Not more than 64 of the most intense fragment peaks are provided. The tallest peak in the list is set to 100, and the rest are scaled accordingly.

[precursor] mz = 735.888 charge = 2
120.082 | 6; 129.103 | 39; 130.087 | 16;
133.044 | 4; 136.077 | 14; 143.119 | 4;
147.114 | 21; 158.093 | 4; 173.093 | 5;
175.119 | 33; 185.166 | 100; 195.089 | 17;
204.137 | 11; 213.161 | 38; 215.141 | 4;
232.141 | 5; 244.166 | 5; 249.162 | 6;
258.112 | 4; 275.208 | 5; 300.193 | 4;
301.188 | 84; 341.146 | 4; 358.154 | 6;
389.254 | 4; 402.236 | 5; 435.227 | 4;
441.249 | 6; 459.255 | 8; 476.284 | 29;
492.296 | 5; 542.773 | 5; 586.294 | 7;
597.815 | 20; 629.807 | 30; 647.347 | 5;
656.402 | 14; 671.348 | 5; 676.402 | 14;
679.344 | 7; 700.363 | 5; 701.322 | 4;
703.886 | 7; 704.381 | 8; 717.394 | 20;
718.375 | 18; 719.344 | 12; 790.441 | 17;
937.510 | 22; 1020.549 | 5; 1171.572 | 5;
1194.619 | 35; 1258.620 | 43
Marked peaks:
mz,ion
147.114,y1
275.208,y2
389.254,y3
476.284,y4
676.402,y6
790.441,y7
937.510,y8
542.773,y9++
1171.572,y10
586.294,y10++
1258.620,y11
629.807,y11++
679.344,y12++
213.161,b2
300.193,b3
129.103,y1-H2O
130.087,y1-NH3
459.255,y4-NH3
1020.549,y9-CH4SO
1194.619,y11-CH4SO
597.815,y11-CH4SO++
647.347,y12-CH4SO++
185.166,a2
703.886,p-CH4SO++
120.082,F immonium
Sequence: IVSSM(ox)FNTVSNKK - near certain, 99%
PTMs: oxidation on M5; Molecular formula: C63H107N17O21S; Monoisotopic mass: 1469.7548 Da; Explained intensity: 61%; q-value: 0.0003; Observed mass: 1469.761 Da

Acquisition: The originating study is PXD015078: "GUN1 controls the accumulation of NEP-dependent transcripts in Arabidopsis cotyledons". This one is from Arabidopsis thaliana. Sample conditions: strain: Col-0; genotype: wild type; material: seedlings (cotyledons); treatment: none (no lincomycin); time: 6 days after sowing; extract: soluble protein fraction. Proteolysis was carried out with trypsin. Spectrometer: Q Exactive.